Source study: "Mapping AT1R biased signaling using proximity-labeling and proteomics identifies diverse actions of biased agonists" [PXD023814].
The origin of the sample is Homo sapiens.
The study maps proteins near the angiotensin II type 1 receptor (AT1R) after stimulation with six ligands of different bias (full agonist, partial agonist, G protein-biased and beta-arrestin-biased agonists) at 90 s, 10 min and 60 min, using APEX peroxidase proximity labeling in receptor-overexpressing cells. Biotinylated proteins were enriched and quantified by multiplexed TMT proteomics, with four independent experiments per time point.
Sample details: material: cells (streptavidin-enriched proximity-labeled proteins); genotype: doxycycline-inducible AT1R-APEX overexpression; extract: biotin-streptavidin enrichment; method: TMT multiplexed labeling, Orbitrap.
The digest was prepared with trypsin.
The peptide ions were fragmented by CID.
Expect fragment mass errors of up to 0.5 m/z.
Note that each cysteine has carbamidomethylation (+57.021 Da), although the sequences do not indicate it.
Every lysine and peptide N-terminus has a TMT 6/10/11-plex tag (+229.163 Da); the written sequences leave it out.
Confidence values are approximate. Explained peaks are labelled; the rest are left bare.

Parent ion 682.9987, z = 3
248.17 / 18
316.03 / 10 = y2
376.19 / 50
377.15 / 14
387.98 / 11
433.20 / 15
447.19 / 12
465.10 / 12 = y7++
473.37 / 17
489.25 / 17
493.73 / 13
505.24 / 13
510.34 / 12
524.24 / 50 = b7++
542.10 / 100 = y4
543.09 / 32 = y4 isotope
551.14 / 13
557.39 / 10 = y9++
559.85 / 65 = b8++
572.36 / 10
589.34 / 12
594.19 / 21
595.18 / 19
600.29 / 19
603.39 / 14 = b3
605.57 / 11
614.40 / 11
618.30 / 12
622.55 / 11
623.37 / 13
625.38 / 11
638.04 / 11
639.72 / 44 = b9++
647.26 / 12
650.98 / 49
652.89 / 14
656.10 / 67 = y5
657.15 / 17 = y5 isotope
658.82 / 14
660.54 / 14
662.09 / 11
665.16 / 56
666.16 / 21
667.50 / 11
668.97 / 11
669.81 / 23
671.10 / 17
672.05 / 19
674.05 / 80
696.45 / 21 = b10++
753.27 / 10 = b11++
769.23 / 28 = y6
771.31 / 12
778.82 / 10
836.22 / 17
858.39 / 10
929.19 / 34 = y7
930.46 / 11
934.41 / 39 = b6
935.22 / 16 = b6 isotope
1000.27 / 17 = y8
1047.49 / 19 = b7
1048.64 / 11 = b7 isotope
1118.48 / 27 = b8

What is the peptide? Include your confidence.
  ILFTDDIACINPEHC 99%

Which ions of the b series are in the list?
b3, b6, b7, b8, b9, b10 and b11.

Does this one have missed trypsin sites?
There are none.